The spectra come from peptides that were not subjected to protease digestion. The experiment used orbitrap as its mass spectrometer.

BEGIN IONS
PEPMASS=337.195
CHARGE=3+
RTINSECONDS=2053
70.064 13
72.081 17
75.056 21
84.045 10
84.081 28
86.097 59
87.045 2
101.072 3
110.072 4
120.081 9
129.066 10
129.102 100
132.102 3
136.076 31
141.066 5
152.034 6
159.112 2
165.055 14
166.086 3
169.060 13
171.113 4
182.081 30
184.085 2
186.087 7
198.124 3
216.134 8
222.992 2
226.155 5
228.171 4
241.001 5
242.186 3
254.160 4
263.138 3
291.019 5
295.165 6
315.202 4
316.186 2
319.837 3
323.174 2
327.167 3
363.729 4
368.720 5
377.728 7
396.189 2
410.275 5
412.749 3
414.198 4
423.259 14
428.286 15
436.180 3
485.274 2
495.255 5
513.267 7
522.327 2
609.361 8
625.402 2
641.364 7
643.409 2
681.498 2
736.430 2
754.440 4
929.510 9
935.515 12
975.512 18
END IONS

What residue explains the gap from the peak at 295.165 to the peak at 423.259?
Peak-to-peak difference 128.094; matches lysine (K), residue mass 128.095.

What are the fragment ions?
imm(V) = 72.081 | imm(Q-NH3) = 84.045 | imm(K-NH3) = 84.081 | imm(L/I) = 86.097 | imm(Q) = 101.072 | imm(Y) = 136.076 | b(2)-NH3 = 169.060 | y(1) = 182.081 | b(2) = 186.087 | y(2) = 295.165 | internal-KSV = 315.202 | y(7)²⁺ = 412.749 | y(3) = 423.259 | internal-SVKI = 428.286 | y(4) = 522.327 | y(5) = 609.361 | y(8)-NH3 = 935.515

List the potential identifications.
GQSKSVKIY 0.99

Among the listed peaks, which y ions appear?
y1, y2, y3, y4, y5 and y7.

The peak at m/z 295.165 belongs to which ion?
Ion y(2) is the peak at m/z 295.165: the last 2 residues (IY), charge 1+.